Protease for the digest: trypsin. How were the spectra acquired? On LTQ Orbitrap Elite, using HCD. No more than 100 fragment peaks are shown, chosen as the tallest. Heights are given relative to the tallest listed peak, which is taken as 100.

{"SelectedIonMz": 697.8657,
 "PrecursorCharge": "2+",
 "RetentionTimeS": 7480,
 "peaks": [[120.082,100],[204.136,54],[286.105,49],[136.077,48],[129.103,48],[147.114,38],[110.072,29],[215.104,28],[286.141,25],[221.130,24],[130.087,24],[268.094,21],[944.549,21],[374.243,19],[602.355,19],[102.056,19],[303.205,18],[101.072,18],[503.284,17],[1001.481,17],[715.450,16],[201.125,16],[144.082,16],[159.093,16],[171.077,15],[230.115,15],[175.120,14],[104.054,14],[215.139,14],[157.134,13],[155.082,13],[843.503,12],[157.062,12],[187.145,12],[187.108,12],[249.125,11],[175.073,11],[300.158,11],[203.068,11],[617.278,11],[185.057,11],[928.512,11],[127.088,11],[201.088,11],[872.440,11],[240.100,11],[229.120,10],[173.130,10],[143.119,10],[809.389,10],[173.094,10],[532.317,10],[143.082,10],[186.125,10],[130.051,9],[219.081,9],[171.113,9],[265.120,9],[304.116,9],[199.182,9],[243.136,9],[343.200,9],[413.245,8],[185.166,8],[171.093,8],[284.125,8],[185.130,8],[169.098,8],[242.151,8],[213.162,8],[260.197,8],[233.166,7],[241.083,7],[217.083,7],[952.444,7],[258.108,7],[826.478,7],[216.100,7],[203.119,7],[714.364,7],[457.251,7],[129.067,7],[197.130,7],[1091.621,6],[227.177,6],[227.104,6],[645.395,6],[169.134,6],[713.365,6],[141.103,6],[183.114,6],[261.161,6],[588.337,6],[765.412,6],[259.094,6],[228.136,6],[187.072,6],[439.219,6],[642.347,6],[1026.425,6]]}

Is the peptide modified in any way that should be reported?
None.

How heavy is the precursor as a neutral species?
The m/z less the proton mass (1.00728), all multiplied by 2, is 1393.717 Da.

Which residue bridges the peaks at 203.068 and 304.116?
Gap: 101.048 | Match: threonine (T) | Residue mass: 101.048

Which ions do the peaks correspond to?
- Imm-Q, 101.07
- Imm-E, 102.06
- Imm-F, 120.08
- y1-18, 129.10
- y1-17, 130.09
- y1, 147.11
- a2, 175.07
- b2-18, 185.06
- y2-18, 186.13
- y2-17, 187.11
- b2, 203.07
- y2, 204.14
- internal AVG, 228.14
- b3-18, 286.11
- internal VEA, 300.16
- y3, 303.21
- b3, 304.12
- internal TQL, 343.20
- y4, 374.24
- y8-18^2, 413.25
- y5, 503.28
- y6, 602.36
- y8-17, 826.48
- y8, 843.50
- y9, 944.55
- y10, 1091.62

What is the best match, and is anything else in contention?
- DSTFTQLVEAVGK (0.99)

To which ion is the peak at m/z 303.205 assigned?
The peak at m/z 303.205 is y3: the last 3 residues (VGK), charge 1+.

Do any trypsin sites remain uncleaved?
Missed cleavages: none.

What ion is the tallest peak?
Assignment for m/z 120.082: Imm-F, i.e. the immonium ion of phenylalanine.